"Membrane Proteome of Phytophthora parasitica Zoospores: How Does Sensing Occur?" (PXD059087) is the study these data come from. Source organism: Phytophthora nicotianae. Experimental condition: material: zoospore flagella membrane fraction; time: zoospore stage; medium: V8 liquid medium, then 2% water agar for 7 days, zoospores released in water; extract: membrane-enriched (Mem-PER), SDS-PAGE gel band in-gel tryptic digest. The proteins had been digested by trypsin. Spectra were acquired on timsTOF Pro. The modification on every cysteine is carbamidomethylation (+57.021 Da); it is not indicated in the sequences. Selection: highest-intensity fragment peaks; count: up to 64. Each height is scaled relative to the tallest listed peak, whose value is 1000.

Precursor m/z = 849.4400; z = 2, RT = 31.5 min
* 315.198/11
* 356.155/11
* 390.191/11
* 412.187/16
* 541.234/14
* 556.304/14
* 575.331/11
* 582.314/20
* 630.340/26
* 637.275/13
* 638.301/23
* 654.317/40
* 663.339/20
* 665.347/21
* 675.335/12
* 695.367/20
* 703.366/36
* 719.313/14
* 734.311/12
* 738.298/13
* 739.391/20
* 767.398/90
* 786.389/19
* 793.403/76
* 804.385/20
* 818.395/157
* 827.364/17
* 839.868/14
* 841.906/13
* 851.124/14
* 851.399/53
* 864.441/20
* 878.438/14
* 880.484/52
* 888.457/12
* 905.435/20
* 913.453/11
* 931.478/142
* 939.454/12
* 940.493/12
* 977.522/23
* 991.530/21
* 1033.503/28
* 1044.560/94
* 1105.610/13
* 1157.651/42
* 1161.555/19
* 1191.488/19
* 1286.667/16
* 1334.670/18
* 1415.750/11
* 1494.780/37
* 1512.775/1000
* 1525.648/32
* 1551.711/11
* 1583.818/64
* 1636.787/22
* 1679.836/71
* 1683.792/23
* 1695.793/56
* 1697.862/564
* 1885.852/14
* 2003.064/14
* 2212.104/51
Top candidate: NAPEELLLDENEIAK
Probability correct: 0.99
Modified residues: none
Calculated monoisotopic mass: 1696.8519 Da
Error: +7.9 ppm
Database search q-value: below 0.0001
Precursor neutral mass: 1696.865 Da
Residues whose order the peaks leave open: E10-K15
Assigned peaks: 412.19 = b4 | 541.23 = b5 | 556.30 = y5-H2O | 582.31 = int PEELL | 637.28 = b6-NH3 | 654.32 = b6 | 703.37 = y6 | 767.40 = b7 | 818.40 = y7 | 880.48 = b8 | 913.45 = y8-H2O | 931.48 = y8 | 1044.56 = y9 | 1157.65 = y10 | 1286.67 = y11 | 1415.75 = y12 | 1494.78 = y13-H2O | 1512.78 = y13 | 1583.82 = y14 | 1697.86 = precursor